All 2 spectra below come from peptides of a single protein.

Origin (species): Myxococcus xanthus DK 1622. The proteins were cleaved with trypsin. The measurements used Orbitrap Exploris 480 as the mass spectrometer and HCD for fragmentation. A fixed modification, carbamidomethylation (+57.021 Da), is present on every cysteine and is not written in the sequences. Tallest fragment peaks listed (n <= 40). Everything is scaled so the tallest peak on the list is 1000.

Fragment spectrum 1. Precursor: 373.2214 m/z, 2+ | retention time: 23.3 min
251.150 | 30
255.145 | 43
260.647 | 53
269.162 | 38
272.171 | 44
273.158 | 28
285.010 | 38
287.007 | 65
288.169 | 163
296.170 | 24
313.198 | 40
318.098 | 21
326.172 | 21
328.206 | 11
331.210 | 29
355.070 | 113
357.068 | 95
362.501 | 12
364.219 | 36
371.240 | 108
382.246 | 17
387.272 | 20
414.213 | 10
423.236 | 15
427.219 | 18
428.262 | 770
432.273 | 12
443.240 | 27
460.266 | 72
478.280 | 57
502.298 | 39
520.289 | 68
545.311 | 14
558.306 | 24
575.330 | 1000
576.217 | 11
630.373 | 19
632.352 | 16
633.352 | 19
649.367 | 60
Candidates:
#1 GLFGVRP [near certain]
Ions assigned: y2+ at 272.17; y3+ at 371.24; y4+ at 428.26; y5+ at 575.33; y5++ at 288.17; b6+ at 630.37; y2-NH3+ at 255.15; y5-NH3+ at 558.31; parent-H2O++ at 364.22; internal GVR at 313.20; internal FGVR at 460.27

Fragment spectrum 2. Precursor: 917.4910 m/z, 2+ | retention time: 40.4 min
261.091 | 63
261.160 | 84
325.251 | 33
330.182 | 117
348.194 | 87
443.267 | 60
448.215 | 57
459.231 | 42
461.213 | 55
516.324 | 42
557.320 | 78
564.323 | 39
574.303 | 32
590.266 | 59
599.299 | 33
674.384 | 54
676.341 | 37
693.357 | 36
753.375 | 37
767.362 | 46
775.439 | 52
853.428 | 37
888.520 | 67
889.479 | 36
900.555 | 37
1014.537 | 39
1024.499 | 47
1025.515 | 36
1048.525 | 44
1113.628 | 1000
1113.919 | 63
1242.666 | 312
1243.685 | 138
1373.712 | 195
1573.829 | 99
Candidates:
#1 FLSLMEPGALTLIESGR [near certain]
Ions assigned: y4+ at 448.22; y6+ at 674.38; y7+ at 775.44; y8+ at 888.52; y11+ at 1113.63; y11++ at 557.32; y12+ at 1242.67; y13+ at 1373.71; y15+ at 1573.83; b2+ at 261.16; b3+ at 348.19; b3-H2O+ at 330.18; b4-H2O+ at 443.27; b5-H2O+ at 574.30; internal ME at 261.09

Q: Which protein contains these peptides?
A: ATP synthase epsilon chain (atpC, Q1CX38).

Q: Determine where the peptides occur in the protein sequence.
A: GLFGVRP (30-36), FLSLMEPGALTLIESGR (41-57).

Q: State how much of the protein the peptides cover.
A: In residues: 24 of 136, or 18%.